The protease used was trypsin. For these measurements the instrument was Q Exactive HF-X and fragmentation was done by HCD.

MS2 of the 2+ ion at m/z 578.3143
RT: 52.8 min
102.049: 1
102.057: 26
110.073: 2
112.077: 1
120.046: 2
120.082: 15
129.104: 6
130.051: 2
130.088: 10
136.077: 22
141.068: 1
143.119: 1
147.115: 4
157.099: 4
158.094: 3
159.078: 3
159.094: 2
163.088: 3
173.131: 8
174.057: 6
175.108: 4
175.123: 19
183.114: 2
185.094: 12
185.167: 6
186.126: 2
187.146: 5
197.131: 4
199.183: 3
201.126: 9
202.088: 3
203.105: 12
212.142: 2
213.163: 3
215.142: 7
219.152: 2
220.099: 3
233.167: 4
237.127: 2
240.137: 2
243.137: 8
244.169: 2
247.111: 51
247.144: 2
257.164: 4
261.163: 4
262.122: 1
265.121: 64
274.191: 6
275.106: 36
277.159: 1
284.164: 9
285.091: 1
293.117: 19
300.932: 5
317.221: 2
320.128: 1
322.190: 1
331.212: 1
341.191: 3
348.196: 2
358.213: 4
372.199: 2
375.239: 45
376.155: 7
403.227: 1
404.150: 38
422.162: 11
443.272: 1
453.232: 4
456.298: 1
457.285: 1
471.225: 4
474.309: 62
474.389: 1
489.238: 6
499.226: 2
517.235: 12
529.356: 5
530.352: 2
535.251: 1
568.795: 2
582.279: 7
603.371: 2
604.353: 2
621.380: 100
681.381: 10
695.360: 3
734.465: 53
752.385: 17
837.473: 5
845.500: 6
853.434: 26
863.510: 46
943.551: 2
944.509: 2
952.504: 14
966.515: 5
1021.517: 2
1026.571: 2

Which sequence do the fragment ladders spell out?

In neutral form, the 2+ precursor at m/z 578.3143 has a mass of 1154.614 Da.

Series: y; read from: C-terminus; start: water plus a proton (19.018):
y1 175.123: +156.105 = R
y2 274.191: +99.068 = V
y3 375.239: +101.048 = T
y4 474.309: +99.070 = V
y5 621.380: +147.071 = F
y6 734.465: +113.085 = L/I
y7 863.510: +129.045 = E
y8 1026.571: +163.061 = Y
Between the last y ion and the whole peptide (MH+): 129.05 = E

For the b series, read from the N-terminus and start from a proton (1.007):
b2 293.117: +292.110 = tentatively E + Y, order unknown
b3 422.162: +129.045 = E
b4 535.251: +113.089 = L/I

So the match is EYELFVTVR, and its mass works out to 1154.597 Da. Caveat: nothing in these steps tells L from I.

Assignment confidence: 0.99
Labelled peaks: a1 at 102.057, imm(F) at 120.082, imm(Y) at 136.077, y1-NH3 at 158.094, int VT-CO at 173.131, y1 at 175.123, int VT-H2O at 183.114, int VT at 201.126, int EL-CO at 215.142, int LF-CO at 233.167, int EL at 243.137, y2-NH3 at 257.164, int LF at 261.163, a2 at 265.121, y2 at 274.191, b2-H2O at 275.106, b2 at 293.117, int FVT at 348.196, y3-NH3 at 358.213, y3 at 375.239, b3-H2O at 404.150, b3 at 422.162, y4-H2O at 456.298, y4-NH3 at 457.285, y4 at 474.309, b4-H2O at 517.235, b4 at 535.251, y5-H2O at 603.371, y5-NH3 at 604.353, y5 at 621.380, y6 at 734.465, y7-H2O at 845.500, y7 at 863.510, y8 at 1026.571